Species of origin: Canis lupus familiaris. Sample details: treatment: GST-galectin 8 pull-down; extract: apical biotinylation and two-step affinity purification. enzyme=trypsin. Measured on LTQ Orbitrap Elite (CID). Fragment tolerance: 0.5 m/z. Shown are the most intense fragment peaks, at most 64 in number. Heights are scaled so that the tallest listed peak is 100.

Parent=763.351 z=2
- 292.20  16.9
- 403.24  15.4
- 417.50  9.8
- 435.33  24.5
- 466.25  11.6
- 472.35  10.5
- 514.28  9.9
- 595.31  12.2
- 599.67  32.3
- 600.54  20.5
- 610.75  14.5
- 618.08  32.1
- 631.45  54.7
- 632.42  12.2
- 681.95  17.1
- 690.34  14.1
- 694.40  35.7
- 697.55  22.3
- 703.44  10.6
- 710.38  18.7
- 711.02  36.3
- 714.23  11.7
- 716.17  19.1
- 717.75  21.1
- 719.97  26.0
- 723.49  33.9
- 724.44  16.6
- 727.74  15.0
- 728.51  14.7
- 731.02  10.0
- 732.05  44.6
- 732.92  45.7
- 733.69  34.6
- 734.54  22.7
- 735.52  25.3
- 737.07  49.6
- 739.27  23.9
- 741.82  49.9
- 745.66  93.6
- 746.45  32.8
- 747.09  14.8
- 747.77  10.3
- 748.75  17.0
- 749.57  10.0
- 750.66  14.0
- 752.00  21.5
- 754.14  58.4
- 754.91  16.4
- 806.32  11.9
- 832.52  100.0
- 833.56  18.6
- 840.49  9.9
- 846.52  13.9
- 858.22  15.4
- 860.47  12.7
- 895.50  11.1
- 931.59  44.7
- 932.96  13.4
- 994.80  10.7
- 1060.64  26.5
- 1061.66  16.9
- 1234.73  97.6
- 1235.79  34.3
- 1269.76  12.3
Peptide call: YQC(+71.04)EVSNPVSSNK - probable, 90%
PTMs: propionamide on C3; Calculated monoisotopic mass: 1524.6879 Da; Intensity explained: 44%; Backbone bonds with an ion: 8 of 12; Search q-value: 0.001; Stretches of unproven order: P8-V9, S10-K13
Identified fragments: 292.20 is b_2, 435.33 is y_4, 466.25 is b_3, 595.31 is b_4, 618.08 is y_11^2+, 631.45 is y_6, 632.42 is y_6 13C, 681.95 is y_12^2+, 694.40 is b_5, 745.66 is y_7, 754.14 is prec-H2O^2+, 832.52 is y_8, 833.56 is y_8 13C, 895.50 is b_7, 931.59 is y_9, 1060.64 is y_10, 1061.66 is y_10 13C, 1234.73 is y_11, 1235.79 is y_11 13C